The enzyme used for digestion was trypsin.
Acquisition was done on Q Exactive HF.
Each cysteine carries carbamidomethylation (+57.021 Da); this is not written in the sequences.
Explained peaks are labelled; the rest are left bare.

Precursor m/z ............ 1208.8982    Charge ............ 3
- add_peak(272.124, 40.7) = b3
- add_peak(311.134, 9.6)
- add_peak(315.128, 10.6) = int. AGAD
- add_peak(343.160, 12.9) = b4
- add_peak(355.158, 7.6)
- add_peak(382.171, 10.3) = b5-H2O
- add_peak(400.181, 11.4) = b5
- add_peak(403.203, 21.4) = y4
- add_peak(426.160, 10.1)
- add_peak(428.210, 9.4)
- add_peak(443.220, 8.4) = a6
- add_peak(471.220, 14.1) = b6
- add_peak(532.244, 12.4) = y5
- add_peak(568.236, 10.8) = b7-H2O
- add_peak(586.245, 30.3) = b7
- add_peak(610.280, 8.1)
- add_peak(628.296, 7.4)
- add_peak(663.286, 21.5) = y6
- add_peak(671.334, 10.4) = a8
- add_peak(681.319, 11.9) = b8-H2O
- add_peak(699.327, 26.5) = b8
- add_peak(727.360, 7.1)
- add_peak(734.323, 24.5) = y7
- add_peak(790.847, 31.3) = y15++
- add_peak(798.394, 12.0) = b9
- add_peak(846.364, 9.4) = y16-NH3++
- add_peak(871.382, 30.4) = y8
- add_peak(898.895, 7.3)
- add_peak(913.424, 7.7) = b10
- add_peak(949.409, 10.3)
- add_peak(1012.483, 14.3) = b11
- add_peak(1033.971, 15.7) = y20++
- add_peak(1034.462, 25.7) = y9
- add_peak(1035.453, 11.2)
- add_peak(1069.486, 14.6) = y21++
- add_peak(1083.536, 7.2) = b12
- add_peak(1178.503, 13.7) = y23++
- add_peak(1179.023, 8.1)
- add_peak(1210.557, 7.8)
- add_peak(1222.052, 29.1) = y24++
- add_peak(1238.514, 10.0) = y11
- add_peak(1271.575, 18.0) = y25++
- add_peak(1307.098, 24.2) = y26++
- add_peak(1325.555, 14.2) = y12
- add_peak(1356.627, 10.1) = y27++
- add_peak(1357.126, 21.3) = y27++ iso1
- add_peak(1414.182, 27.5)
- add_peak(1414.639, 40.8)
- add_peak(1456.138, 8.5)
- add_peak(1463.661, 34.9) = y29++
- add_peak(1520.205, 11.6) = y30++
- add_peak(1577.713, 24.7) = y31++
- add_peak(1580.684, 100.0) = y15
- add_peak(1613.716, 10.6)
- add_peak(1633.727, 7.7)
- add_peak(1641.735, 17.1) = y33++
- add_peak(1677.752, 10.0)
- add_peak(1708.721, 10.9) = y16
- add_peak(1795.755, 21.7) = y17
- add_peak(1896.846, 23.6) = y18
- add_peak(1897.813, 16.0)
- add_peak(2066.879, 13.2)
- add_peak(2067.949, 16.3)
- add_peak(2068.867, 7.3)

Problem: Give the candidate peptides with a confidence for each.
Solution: AAEAGADIVDVAVSSMAGLTSQPSASGFYHAMEGNGR
Match probability: 99%
Other contenders: n/a

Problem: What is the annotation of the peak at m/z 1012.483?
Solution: That's b11 at m/z 1012.483, in other words the first 11 residues (AAEAGADIVDV), charge 1+.

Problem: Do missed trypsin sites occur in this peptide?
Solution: None.

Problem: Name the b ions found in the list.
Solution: b3, b4, b5, b6, b7, b8, b9, b10, b11 and b12.

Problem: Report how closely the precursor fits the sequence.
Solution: That is an error of +3.0 ppm, since the calculated m/z is 1208.8946.